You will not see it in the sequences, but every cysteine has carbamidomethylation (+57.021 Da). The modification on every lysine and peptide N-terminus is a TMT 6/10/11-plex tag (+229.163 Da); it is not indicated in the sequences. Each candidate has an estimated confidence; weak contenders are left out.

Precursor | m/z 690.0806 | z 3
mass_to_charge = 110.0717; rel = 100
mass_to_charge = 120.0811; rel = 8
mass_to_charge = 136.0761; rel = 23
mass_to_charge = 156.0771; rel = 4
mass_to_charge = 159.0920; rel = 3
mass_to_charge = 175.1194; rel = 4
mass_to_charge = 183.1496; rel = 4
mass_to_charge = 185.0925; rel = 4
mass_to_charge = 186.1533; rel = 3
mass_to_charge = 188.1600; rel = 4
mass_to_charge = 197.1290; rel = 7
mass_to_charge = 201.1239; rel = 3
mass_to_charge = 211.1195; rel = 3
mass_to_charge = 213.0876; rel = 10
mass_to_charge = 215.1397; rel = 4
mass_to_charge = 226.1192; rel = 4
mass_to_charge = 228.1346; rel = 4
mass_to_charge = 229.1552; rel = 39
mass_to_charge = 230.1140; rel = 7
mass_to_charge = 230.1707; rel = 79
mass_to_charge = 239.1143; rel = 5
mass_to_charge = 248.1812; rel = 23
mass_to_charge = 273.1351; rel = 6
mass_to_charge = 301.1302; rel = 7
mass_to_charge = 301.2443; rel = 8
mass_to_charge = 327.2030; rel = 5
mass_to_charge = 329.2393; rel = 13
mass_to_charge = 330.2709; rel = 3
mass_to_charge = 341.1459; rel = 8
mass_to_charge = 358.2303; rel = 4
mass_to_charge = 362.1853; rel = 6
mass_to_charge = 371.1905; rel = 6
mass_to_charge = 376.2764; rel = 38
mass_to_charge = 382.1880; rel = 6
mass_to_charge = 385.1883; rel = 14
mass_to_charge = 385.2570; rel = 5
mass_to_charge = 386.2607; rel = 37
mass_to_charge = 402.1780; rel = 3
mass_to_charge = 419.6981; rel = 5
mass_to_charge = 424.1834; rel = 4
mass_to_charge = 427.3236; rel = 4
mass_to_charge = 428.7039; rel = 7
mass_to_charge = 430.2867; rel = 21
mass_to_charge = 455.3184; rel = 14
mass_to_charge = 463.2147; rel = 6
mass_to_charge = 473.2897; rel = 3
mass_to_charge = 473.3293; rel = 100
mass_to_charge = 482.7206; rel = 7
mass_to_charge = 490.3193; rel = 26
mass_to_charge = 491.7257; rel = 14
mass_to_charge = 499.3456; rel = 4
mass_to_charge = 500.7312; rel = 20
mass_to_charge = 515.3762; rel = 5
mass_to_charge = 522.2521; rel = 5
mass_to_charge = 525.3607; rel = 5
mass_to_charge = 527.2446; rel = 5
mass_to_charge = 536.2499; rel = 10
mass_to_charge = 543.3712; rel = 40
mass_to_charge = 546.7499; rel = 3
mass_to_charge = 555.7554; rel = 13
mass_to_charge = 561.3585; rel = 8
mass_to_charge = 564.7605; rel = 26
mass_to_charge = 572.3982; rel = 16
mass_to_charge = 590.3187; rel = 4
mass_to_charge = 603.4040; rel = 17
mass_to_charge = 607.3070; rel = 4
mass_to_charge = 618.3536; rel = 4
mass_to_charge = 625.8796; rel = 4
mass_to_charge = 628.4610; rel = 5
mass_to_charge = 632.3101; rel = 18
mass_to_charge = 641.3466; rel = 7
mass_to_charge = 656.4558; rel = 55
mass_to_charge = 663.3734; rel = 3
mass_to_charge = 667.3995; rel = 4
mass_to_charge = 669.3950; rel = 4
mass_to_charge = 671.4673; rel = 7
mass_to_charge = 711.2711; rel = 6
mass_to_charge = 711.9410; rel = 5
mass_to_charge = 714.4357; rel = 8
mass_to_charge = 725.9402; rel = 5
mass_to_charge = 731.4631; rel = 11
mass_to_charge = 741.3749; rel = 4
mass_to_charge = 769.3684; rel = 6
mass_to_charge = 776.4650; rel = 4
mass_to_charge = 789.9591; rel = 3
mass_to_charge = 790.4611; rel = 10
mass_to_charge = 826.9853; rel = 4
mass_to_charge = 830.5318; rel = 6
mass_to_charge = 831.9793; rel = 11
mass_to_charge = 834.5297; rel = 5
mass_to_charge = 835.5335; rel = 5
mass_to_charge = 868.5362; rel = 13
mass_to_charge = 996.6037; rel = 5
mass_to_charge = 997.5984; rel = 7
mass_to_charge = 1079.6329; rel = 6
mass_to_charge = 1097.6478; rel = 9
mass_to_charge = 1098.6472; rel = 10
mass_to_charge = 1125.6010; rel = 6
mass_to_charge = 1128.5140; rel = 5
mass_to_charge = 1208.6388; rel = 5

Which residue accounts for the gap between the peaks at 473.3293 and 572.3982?
Observed 99.0689, residue mass 99.0684, matched to valine (V).

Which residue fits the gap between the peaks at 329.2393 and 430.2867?
The two peaks differ by 101.0474; this matches threonine (T), residue mass 101.0477.

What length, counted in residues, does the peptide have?
14 residues in total.

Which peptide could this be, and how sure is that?
VTLLPN[Deamidated]QTHYVVPK 95%

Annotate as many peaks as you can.
y1 376.2764
y2 473.3293
y3 572.3982
y4 671.4673
y5 834.5297
b1 329.2393
b2 430.2867
b3 543.3712
b4 656.4558
b6 868.5362
b7 996.6037
b8 1097.6478
y2-H2O 455.3184
b3-H2O 525.3607
b8-H2O 1079.6329
a1 301.2443
a3 515.3762
a4 628.4610
internal PN[Deamidated]Q 341.1459
internal THY 402.1780
immonium H 110.0717
immonium Y 136.0761
intact tag 230.1707
b8 13C 1098.6472

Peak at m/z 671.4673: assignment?
m/z 671.4673: y4, the last 4 residues (VVPK), charge 1+.

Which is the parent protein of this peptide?
N-acetylglucosamine-1-phosphotransferase subunits alpha/beta (Gnptab, Q69ZN6), residues 546 to 559.

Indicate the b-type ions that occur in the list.
b1, b2, b3, b4, b6, b7 and b8.